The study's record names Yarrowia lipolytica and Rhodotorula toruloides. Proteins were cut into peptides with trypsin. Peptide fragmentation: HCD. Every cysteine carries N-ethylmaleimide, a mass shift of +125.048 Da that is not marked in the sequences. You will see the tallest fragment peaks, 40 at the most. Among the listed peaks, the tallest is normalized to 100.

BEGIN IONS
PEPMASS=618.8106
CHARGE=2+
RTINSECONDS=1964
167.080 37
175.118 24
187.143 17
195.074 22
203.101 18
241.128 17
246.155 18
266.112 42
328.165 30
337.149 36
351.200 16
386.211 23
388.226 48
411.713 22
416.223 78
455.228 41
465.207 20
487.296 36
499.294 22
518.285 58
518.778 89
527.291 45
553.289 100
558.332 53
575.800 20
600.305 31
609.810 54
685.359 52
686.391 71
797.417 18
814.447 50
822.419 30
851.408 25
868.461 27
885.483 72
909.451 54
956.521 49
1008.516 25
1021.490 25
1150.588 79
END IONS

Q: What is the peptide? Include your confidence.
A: MPVSHGEIPGGR
Est. probability: 0.99
Lower-ranked matches: none

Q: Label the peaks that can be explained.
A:
y1+ 175.118
b3+ 328.165
y4+ 386.211
y8++ 411.713
y9++ 455.228
y5+ 499.294
y11++ 553.289
prec-H2O++ 609.810
y7+ 685.359
y8+ 822.419
b8+ 851.408
y9+ 909.451
y10+ 1008.516

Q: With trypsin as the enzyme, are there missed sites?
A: No.

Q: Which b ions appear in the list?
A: b3 and b8.